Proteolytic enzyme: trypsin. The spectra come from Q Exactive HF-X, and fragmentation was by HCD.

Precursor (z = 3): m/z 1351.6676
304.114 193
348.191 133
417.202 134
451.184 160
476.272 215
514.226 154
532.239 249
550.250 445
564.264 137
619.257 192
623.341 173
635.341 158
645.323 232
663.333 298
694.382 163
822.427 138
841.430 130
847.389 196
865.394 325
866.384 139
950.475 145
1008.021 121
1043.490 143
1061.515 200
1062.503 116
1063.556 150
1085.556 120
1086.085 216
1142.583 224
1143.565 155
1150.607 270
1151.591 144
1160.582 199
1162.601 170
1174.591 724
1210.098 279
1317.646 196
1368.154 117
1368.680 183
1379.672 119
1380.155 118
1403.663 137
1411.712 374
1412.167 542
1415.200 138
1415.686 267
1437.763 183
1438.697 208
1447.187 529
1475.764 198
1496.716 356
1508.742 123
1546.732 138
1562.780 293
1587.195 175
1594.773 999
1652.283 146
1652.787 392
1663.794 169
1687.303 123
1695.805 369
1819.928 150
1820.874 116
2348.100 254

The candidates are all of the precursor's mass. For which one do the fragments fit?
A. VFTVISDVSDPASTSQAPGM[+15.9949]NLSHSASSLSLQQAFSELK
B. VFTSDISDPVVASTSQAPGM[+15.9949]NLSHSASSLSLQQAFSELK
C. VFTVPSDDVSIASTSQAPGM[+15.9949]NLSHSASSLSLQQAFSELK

(B)

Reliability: 98%
Ions assigned: 304.114 (internal-TSD), 348.191 (b3), 451.184 (internal-FTSD), 476.272 (y4), 532.239 (b5-H2O), 550.250 (b5), 623.341 (y5), 635.341 (a6), 645.323 (b6-H2O), 663.333 (b6), 694.382 (y6), 822.427 (y7), 847.389 (b8-H2O), 865.394 (b8), 1043.490 (b10-H2O), 1061.515 (b10), 1142.583 (b11-H2O), 1150.607 (y10), 1160.582 (b11), 1174.591 (y22++), 1210.098 (y23++), 1317.646 (y25++), 1368.154 (y26++), 1411.712 (y27++), 1415.200 (y28-CH4SO++), 1437.763 (y13), 1438.697 (y28-NH3++), 1447.187 (y28++), 1496.716 (y29++), 1594.773 (y31++), 1652.283 (y32++), 1652.787 (y32++ 13C), 1687.303 (y33-NH3++), 1695.805 (y33++), 1819.928 (y17)